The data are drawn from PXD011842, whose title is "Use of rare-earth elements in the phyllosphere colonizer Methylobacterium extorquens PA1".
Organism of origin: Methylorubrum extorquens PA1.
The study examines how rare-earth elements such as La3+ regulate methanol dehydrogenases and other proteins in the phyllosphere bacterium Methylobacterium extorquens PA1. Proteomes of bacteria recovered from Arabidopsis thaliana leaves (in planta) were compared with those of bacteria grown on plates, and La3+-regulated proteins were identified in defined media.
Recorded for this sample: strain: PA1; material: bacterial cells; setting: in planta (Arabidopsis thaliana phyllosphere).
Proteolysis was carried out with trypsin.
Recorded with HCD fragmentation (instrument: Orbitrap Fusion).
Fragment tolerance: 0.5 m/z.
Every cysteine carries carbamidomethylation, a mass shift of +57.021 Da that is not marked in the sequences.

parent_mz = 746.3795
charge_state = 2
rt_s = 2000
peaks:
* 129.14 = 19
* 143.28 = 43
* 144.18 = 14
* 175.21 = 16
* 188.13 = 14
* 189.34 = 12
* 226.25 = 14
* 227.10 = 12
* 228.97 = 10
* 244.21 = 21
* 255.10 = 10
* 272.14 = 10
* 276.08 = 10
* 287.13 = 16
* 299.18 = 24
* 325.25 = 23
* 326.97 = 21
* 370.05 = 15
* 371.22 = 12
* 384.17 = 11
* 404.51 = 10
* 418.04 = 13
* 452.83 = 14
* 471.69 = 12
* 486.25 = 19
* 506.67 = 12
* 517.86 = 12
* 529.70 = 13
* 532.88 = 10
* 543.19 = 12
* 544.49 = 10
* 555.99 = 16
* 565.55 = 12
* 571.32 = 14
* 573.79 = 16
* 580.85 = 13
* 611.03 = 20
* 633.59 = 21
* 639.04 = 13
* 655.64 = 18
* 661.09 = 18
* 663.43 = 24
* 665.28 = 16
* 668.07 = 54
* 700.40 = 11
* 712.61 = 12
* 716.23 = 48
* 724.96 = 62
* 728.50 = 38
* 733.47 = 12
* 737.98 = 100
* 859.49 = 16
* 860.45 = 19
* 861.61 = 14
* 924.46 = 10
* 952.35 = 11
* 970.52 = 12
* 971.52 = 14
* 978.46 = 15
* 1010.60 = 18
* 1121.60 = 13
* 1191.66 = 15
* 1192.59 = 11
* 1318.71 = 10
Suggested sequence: unassigned